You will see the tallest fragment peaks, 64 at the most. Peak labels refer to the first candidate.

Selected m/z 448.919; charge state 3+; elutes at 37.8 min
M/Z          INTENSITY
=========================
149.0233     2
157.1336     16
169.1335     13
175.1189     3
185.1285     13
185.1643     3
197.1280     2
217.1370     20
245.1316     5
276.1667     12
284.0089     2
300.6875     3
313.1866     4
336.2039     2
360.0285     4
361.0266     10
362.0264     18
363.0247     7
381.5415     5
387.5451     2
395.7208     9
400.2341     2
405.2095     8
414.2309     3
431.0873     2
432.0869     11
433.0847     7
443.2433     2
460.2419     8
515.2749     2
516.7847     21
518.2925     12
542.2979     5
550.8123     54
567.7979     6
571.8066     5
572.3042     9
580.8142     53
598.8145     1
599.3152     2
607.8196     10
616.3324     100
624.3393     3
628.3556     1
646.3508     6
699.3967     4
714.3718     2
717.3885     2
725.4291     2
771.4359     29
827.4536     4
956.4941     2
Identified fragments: [(175.1189, "y1 +R"), (395.7208, "y6^2+"), (460.2419, "y7^2+ +E"), (516.7847, "y8^2+ +L"), (580.8142, "y9^2+ +Q"), (387.5451, "y9^3+"), (616.3324, "y10^2+ +A"), (185.1285, "b2 +LA"), (313.1866, "b3 +Q"), (515.2749, "y4-H2O"), (571.8066, "y9-H2O^2+"), (572.3042, "y9-NH3^2+"), (607.8196, "y10-NH3^2+"), (157.1336, "a2"), (443.2433, "precursor-NH3^3+"), (217.1370, "int. IM-CO"), (245.1316, "int. IM")]
Assignment: LAQLETRIMNR
Confidence in the match: very high, 99%
Modified residues: none; Chemical formula: C56H101N19O17S; Theoretical neutral mass: 1343.7344 Da; Matched intensity: 53%; Backbone bonds with an ion: 6 of 10; Protein's organism: Homo sapiens; Neutral mass: 1343.735 Da; Stretches of unproven order: T6-N10

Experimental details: Material from Homo sapiens was analysed. The peptides come from proteins digested with trypsin. Peptide fragmentation: HCD.